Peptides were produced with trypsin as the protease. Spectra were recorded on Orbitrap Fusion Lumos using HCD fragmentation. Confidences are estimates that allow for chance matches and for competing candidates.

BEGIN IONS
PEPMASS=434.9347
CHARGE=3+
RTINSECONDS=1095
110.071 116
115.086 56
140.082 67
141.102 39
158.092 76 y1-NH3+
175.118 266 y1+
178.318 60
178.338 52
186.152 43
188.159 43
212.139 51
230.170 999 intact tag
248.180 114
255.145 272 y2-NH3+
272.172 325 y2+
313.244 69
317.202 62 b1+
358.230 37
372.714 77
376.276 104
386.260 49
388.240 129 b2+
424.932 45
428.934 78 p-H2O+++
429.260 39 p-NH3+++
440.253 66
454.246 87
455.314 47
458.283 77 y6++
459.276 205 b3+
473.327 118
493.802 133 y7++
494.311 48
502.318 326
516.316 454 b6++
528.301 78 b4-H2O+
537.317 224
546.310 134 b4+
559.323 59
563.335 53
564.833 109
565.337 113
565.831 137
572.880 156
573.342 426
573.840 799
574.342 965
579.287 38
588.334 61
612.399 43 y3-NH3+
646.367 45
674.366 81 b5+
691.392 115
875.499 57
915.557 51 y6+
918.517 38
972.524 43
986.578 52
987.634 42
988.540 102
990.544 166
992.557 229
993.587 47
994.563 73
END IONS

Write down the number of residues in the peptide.
A total of 8 residues.

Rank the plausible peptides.
[TMT6plex]-SAASQK[TMT6plex]PR
ID confidence: 99%
Could also be: -

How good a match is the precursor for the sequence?
The deviation from the calculated m/z of 434.9347 is +0.1 ppm.